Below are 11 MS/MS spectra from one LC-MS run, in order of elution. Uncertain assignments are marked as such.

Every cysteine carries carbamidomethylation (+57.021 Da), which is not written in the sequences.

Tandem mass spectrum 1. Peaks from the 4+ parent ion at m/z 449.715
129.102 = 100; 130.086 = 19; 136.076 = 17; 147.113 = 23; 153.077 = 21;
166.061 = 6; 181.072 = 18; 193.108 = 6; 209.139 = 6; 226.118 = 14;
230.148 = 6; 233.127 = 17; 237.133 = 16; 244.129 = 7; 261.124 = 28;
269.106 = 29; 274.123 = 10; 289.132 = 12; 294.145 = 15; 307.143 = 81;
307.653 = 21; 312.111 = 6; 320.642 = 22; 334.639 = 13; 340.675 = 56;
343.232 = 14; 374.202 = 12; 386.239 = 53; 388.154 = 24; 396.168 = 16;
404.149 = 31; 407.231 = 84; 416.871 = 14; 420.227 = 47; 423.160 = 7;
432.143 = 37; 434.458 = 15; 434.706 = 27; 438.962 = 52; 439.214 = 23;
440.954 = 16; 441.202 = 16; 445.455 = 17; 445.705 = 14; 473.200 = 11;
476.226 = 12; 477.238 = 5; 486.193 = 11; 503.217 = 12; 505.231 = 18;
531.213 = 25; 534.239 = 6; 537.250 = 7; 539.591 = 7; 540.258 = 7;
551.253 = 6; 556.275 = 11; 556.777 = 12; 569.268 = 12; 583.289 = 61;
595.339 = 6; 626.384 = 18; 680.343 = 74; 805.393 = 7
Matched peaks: y1-H2O (129.10); y2 (307.14); y5 (680.34); y4 (583.29); y5^2 (340.68); y3 (420.23); y1 (147.11); a1 (153.08); y1-NH3 (130.09); b1 (181.07); int. MHVH (505.23); prec-NH3^4 (445.46); imm(Y) (136.08); prec-NH3^4 13C (445.71); y10^3 (416.87); y9^2 13C (556.78); y2-H2O (289.13); y9^2 (556.28); b2 (312.11); int. PYLC (534.24)
Top hit: [Carbamyl]-HMHVHTSDKPYLCK (about even); or [Carbamyl]-HMHVHTSDKPYICK (about even)
The I/L forms fit the peaks equally well.

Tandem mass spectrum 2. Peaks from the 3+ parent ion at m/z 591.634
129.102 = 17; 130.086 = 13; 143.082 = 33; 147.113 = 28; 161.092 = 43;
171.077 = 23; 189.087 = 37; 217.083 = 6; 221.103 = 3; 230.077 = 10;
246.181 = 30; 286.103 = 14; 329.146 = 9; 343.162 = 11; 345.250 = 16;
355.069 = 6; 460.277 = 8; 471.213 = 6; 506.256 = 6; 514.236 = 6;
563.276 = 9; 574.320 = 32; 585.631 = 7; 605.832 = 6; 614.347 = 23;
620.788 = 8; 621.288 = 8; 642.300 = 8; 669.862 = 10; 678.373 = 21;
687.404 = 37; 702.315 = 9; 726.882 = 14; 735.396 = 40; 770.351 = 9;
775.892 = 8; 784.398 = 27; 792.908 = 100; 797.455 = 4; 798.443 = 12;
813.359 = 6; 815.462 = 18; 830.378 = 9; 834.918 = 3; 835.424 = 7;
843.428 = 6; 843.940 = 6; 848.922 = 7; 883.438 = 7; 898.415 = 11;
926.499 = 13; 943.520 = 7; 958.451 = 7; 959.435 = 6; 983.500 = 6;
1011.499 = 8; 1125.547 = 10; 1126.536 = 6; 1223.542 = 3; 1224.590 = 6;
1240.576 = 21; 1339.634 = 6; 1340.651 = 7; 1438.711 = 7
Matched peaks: y13^2 (792.91); a2 (161.09); y12^2 (735.40); y6 (687.40); b2 (189.09); y5 (574.32); y2 (246.18); y1 (147.11); y13-NH3^2 (784.40); b2-H2O (171.08); y10^2 (614.35); y11^2 (678.37); y7 (815.46); y1-H2O (129.10); y3 (345.25); b3-H2O (286.10); y12-NH3^2 (726.88); y1-NH3 (130.09); y8-NH3 (926.50); y7-NH3 (798.44); int. LND (343.16); y11-NH3^2 (669.86); int. DN (230.08); b7 (830.38); int. NDV (329.15); b6 (702.32); y4 (460.28); y8 (943.52); prec-H2O^3 (585.63); b8-NH3^2 (471.21); int. DNQR (514.24); y10-NH3^2 (605.83); y14^2 (843.43); int. TD (217.08); y7-H2O (797.46); y14-NH3^2 (834.92)
Top hit: STDNQRQQQLNDVVK (almost certain)
Share of listed intensity explained: 74%

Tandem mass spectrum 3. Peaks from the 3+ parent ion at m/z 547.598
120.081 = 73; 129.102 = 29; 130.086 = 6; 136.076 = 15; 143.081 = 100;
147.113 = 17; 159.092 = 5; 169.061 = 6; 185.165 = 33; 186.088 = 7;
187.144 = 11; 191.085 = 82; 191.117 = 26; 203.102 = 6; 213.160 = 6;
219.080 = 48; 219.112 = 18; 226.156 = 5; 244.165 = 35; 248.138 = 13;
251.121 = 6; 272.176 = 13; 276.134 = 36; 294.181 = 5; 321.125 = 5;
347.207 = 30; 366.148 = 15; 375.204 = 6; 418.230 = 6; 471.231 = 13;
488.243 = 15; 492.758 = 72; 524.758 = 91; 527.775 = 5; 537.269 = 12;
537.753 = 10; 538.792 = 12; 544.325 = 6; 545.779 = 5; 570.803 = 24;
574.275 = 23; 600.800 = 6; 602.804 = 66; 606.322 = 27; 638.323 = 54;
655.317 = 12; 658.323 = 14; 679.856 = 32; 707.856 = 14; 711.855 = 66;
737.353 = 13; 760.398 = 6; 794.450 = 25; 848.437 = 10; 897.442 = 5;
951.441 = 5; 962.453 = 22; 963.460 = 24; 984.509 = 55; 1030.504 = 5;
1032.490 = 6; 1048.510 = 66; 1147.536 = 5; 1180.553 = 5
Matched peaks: y9^2 (524.76); a2 (191.09); imm(F) (120.08); y9-CH4SO^2 (492.76); y13^2 (711.86); y9 (1048.51); y11^2 (602.80); y9-CH4SO (984.51); y12^2 (638.32); b2 (219.08); int. FAG (276.13); y2 (244.17); y13-CH4SO^2 (679.86); y1-H2O (129.10); y12-CH4SO^2 (606.32); int. FA-CO (191.12); y11-CH4SO^2 (570.80); int. FA (219.11); y1 (147.11); b3 (366.15); y4 (418.23); y1-NH3 (130.09); int. FAGV (375.20); y9-H2O (1030.50); y2-H2O (226.16)
Top hit: SMFAGVPTM[Oxidation]RESSPK (almost certain)
Share of listed intensity explained: 64%

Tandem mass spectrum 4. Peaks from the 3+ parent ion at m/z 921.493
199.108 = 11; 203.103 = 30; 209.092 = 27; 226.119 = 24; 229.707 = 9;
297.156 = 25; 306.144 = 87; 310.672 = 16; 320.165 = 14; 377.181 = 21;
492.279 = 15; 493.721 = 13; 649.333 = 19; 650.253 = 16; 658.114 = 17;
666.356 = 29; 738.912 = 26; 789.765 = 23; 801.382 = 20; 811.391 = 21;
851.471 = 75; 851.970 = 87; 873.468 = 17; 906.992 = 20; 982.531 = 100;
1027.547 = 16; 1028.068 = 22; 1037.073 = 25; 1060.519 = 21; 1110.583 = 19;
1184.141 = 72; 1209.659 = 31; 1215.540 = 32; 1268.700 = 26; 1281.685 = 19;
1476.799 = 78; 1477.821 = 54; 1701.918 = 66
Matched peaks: y9 (982.53); y16^2 13C (851.97); b3-H2O (306.14); y14 (1476.80); y16^2 (851.47); y22^2 (1184.14); y16 (1701.92); y11 (1209.66); int. PAQQLQ (666.36); b2-H2O (209.09); y14^2 (738.91); int. PAQ (297.16); int. QP (226.12); b4-H2O (377.18); b8-H2O (801.38); y17-NH3^2 (906.99); y10 (1110.58); y19-NH3^2 (1027.55); a2 (199.11)
Top hit: EPPAPAQQLQPQPVAVQGPEPARVEK via the M+1 peak (about even)

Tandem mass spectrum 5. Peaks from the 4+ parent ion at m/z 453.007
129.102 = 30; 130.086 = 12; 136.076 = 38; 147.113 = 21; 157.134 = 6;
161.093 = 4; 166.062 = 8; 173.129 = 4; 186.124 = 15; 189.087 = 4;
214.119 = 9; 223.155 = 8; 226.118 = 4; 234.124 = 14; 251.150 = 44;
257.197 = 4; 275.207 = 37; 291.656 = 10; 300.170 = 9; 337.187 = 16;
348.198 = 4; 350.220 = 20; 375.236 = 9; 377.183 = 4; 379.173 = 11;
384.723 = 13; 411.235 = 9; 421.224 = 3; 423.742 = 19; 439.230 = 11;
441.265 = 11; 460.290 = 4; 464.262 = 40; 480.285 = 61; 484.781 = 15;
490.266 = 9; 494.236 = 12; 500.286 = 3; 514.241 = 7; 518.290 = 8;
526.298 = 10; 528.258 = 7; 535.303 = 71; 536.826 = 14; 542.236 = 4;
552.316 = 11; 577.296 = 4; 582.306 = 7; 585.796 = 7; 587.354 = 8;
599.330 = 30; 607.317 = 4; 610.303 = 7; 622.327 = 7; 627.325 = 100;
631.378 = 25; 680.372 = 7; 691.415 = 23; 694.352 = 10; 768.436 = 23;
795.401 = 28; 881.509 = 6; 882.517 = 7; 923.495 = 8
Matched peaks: b5 (627.33); y9^2 (535.30); b2 (251.15); b4 (464.26); imm(Y) (136.08); y2 (275.21); y1-H2O (129.10); a5 (599.33); y5 (631.38); y6 (768.44); y1 (147.11); b3 (350.22); y8^2 (484.78); int. VN-CO (186.12); y6^2 (384.72); y1-NH3 (130.09); int. HLQD (494.24); y7^2 (441.27); int. TSLH (439.23); y9-H2O^2 (526.30); int. VN (214.12); int. VNYL (490.27); a2 (223.16); y4 (518.29); int. HVNY (514.24); b5-NH3 (610.30); y2-H2O (257.20); int. TS (189.09); int. VNY (377.18); int. TS-CO (161.09); y4-H2O (500.29)
Top hit: LHVNYLTSLHLQDKK (almost certain)
Share of listed intensity explained: 65%

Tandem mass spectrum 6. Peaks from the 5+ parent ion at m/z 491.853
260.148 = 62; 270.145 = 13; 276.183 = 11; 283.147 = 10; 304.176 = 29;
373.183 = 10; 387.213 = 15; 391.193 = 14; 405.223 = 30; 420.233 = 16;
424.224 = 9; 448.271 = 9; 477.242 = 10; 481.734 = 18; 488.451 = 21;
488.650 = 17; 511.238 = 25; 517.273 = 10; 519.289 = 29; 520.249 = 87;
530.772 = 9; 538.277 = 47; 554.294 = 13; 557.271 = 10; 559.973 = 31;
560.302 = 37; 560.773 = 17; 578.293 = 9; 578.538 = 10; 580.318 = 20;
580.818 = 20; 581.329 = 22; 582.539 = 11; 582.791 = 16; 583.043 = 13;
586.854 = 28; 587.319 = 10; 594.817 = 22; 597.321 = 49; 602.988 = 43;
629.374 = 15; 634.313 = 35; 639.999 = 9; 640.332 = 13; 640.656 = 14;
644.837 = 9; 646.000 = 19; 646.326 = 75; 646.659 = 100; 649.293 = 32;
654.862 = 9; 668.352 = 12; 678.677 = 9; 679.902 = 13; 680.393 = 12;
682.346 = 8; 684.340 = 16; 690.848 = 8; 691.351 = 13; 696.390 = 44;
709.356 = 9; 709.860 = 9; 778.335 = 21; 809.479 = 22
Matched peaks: b16^3 13C (646.66); b4 (520.25); b16^3 (646.33); y4^2 (260.15); y9^2 (538.28); y15^3 (602.99); y5 (634.31); b5 (649.29); y14^3 (559.97); b3 (405.22); b2 (304.18); y4 (519.29); b8^2 (511.24); y10^2 (594.82); prec-NH3^5 (488.45); b6 (778.34); y16^3 (646.00); y8^2 (481.73); b9^2 (560.77); prec-NH3^5 13C (488.65); y17^3 (684.34); b3-H2O (387.21); b11^2 13C (691.35); y11^2 (668.35); a2 (276.18); int. ESR (373.18); y7^3 (283.15); y7^2 (424.22); b11^2 (690.85)
Top hit: RFTDEESRVFLLDRGN[Deamidated]TRDK (almost certain)
Share of listed intensity explained: 61%

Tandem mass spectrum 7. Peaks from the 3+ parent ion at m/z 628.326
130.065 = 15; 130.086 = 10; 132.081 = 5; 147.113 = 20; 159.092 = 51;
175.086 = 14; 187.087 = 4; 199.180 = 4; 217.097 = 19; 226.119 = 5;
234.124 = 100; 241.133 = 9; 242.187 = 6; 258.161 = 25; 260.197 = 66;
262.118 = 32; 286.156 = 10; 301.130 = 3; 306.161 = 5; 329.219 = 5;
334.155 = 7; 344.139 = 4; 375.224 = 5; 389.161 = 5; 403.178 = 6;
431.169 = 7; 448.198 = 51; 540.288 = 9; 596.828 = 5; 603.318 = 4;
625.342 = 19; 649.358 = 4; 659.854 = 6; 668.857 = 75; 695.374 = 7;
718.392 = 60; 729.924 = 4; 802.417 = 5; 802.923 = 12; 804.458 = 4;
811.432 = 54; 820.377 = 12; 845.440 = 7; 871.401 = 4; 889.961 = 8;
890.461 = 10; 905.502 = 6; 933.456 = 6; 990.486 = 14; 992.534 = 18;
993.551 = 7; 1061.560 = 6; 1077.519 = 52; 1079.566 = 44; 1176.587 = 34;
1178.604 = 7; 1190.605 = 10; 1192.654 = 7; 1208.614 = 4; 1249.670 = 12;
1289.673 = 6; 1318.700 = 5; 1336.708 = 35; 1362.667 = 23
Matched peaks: a2 (234.12); y13^2 (668.86); y2 (260.20); y14^2 (718.39); y15^2 (811.43); b3 (448.20); imm(W) (159.09); y10 (1079.57); y13 (1336.71); b2 (262.12); int. WV-CO (258.16); y1 (147.11); y12^2 (625.34); y9 (992.53); y15-NH3^2 (802.92); y12 (1249.67); int. WV (286.16); y1-NH3 (130.09); y10^2 (540.29); int. FW (334.16); b3-NH3 (431.17); y11 (1192.65); y2-H2O (242.19); y10-H2O (1061.56); y8 (905.50); y13-H2O^2 (659.85); y11^2 (596.83); y13-H2O (1318.70); int. FW-CO (306.16); y3 (375.22); y7 (804.46)
Top hit: NFWVSGLSSTTRATDLK (almost certain)
Share of listed intensity explained: 70%

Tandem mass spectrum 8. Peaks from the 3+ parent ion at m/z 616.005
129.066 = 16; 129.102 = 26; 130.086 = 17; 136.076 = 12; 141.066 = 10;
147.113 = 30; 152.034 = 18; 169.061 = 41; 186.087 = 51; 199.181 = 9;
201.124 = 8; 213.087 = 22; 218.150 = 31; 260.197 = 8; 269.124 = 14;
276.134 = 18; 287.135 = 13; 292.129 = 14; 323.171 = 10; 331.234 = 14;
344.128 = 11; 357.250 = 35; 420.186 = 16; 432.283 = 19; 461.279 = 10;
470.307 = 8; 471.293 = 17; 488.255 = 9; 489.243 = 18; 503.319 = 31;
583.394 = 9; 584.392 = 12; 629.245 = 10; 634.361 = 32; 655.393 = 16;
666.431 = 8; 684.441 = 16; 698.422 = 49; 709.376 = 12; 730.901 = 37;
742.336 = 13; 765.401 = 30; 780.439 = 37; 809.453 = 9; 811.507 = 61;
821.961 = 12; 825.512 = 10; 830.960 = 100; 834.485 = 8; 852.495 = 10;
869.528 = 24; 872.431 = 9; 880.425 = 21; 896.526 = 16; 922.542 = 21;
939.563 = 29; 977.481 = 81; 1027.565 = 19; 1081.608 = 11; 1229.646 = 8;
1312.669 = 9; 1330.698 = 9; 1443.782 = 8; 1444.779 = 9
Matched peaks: y15^2 (830.96); y9 (977.48); b2 (186.09); b2-NH3 (169.06); y13^2 (730.90); y14^2 (780.44); y6 (634.36); y2 (218.15); y5 (503.32); y7 (765.40); y1 (147.11); y1-H2O (129.10); b8 (869.53); int. PD (213.09); y8 (880.43); y4 (432.28); y9^2 (489.24); y1-NH3 (130.09); b6 (655.39); b3-H2O (269.12); y3 (331.23); b3 (287.14); y15-H2O^2 (821.96); b10 (1081.61); int. PDM (344.13); b8-NH3 (852.50); y12-NH3 (1330.70); y13-NH3 13C (1444.78); int. TVLR (470.31); y13-NH3 (1443.78); y2-NH3 (201.12)
Top hit: GQTVLRITPDMMATLAK (almost certain)
Share of listed intensity explained: 60%

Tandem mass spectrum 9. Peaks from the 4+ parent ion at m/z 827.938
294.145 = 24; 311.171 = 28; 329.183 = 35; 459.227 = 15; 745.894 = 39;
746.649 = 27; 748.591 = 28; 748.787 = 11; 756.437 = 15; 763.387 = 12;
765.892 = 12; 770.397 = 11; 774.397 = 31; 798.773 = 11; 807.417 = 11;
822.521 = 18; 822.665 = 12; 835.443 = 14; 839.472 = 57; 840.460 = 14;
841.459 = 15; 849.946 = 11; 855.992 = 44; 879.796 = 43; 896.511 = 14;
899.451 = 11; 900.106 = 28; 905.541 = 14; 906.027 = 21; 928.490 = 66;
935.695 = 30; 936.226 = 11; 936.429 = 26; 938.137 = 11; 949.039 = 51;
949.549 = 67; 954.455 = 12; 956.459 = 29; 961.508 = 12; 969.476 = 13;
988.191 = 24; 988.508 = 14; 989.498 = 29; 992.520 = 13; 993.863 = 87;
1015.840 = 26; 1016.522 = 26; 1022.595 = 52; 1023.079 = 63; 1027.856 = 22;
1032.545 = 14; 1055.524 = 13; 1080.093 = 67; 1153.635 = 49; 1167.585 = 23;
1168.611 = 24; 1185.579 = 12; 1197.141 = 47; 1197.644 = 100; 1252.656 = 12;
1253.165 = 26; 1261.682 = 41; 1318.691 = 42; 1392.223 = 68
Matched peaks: y21^2 13C (1197.64); y26^3 (993.86); y24^2 (1392.22); y19^2 (1080.09); y24^3 (928.49); y18^2 (1022.60); y17^2 (949.04); y20^2 (1153.64); y21^2 (1197.14); y15^2 (855.99); y23^2 (1318.69); b3 (329.18); b3-H2O (311.17); y22-NH3^2 13C (1253.17); int. PVFD (459.23); y16-H2O^2 (896.51); y16^2 (905.54); y25^3 (961.51); y22-NH3^2 (1252.66)
Top hit: TLNPVFDQSFDFSVSLPEVQRRTLDVAVK via the M+1 peak (highly likely)
Share of listed intensity explained: 45%

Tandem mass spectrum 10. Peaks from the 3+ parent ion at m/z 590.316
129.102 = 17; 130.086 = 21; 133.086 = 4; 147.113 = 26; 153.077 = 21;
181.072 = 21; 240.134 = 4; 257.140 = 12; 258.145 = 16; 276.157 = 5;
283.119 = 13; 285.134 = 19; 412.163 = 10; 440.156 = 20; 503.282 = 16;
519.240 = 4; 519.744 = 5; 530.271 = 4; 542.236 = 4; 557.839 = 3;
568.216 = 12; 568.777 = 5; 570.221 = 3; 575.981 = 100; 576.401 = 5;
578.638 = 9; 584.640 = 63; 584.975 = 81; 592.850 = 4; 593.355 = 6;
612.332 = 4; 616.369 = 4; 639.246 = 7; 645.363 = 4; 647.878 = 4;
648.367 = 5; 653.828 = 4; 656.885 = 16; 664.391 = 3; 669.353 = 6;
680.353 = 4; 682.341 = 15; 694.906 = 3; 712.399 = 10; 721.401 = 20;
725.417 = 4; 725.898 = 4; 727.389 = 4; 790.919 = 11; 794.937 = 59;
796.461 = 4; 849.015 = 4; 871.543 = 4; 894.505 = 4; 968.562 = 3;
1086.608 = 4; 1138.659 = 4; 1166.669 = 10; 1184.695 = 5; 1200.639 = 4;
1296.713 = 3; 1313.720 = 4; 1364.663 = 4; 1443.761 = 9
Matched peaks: prec-NH3^3 13C (584.98); prec-NH3^3 (584.64); y14^2 (794.94); y1 (147.11); a1 (153.08); y1-NH3 (130.09); b1 (181.07); y13^2 (721.40); y1-H2O (129.10); y2-H2O (258.15); y5 (503.28); y12^2 (656.89); b12-NH3^2 (682.34); b4-NH3 (568.22); y13-H2O^2 (712.40); y11-H2O (1166.67); b5-NH3 (639.25); y11^2 13C (593.36); b9-NH3^2 (568.78); y12-NH3^2 (648.37); y2 (276.16); y11 (1184.70); y6 (616.37); y12-H2O^2 (647.88); y11^2 (592.85); b8-NH3^2 (519.24); y8 (871.54); b11-NH3^2 (653.83)
Top hit: [Carbamyl]-HFEQAIERVIGGLEK (almost certain)
Share of listed intensity explained: 61%

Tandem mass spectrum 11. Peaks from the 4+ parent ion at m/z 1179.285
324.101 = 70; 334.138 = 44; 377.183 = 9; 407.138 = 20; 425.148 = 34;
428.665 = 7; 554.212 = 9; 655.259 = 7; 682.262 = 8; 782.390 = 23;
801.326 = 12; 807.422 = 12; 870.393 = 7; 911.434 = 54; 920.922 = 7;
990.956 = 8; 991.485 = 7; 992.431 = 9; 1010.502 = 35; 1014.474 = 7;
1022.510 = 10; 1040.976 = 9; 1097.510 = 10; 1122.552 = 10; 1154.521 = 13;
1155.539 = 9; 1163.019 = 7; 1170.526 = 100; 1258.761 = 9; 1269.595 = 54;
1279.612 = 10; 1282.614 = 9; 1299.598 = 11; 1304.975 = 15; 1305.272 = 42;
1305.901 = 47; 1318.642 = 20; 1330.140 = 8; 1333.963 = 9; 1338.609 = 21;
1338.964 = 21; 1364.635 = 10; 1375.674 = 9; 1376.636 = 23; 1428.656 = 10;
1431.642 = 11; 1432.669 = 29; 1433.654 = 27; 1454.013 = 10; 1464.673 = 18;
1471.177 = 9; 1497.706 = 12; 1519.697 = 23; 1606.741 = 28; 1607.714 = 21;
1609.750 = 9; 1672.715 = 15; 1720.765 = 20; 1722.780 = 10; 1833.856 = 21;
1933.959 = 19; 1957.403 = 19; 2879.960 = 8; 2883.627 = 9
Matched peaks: y9 (1170.53); b2 (324.10); y7 (911.43); y10 (1269.60); y33^3 (1305.27); y8 (1010.50); b3 (425.15); y11 (1432.67); y13 (1606.74); y6 (782.39); y12 (1519.70); y15 (1833.86); y34^3 (1338.96); y14 (1720.77); b3-H2O (407.14); y33^2 (1957.40); b6 (801.33); y19^2 (1122.55); int. TFQ (377.18); b4-H2O (554.21); b5-H2O (682.26)
Top hit: YCTFQTPDLNMFTFHVDSEHPN[Deamidated]VVLNSSYVCVECNFLTK (about even); or YCTFQTPDLN[Deamidated]MFTFHVDSEHPNVVLNSSYVCVECNFLTK (less likely); or YCTFQTPDLNMFTFHVDSEHPNVVLNSSYVCVECNFLTK via the M+1 peak (less likely)

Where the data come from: Species sampled: Homo sapiens. Proteolytic enzyme: trypsin. Peptides were fragmented with HCD.